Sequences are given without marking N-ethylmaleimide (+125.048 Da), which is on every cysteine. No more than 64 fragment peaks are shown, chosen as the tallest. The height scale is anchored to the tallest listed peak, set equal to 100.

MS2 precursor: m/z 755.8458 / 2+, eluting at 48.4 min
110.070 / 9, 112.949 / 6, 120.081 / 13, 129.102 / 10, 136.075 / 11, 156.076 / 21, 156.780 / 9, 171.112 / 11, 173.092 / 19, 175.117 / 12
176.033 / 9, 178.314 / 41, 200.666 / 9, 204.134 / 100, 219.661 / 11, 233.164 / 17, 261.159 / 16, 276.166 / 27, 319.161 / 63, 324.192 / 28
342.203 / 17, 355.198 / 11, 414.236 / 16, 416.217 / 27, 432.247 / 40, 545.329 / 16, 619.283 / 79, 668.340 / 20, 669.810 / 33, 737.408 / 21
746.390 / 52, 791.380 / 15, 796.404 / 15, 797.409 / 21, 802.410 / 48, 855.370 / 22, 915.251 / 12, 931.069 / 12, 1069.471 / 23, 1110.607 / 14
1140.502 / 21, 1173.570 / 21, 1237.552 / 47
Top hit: TATPADVVM(+15.99)MSDTR
Conf.: possible, 60%
Close rivals: TATPADVVMM(+15.99)SDTR [possible, 40%]
Localization is not certain.
Peak labels, taking the likeliest candidate:
110.070 / 9 <?>, 112.949 / 6 <?>, 120.081 / 13 <?>, 129.102 / 10 <?>, 136.075 / 11 <?>, 156.076 / 21 <?>, 156.780 / 9 <?>, 171.112 / 11 <?>, 173.092 / 19 <b2>, 175.117 / 12 <y1>
176.033 / 9 <?>, 178.314 / 41 <?>, 200.666 / 9 <?>, 204.134 / 100 <?>, 219.661 / 11 <?>, 233.164 / 17 <?>, 261.159 / 16 <?>, 276.166 / 27 <y2>, 319.161 / 63 <?>, 324.192 / 28 <?>
342.203 / 17 <?>, 355.198 / 11 <?>, 414.236 / 16 <?>, 416.217 / 27 <?>, 432.247 / 40 <?>, 545.329 / 16 <?>, 619.283 / 79 <y11²⁺>, 668.340 / 20 <?>, 669.810 / 33 <y12²⁺>, 737.408 / 21 <?>
746.390 / 52 <?>, 791.380 / 15 <?>, 796.404 / 15 <?>, 797.409 / 21 <?>, 802.410 / 48 <?>, 855.370 / 22 <y7>, 915.251 / 12 <?>, 931.069 / 12 <?>, 1069.471 / 23 <y9>, 1110.607 / 14 <?>
1140.502 / 21 <y10>, 1173.570 / 21 <?>, 1237.552 / 47 <y11>

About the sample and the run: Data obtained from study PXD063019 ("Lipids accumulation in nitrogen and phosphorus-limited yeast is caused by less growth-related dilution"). Species in the dataset: Yarrowia lipolytica and Rhodotorula toruloides. Sample details: strain: IFO0880; material: cells; method: label-free data-dependent acquisition, Orbitrap Fusion Lumos. Digestion: trypsin. Tandem mass spectra were obtained by HCD.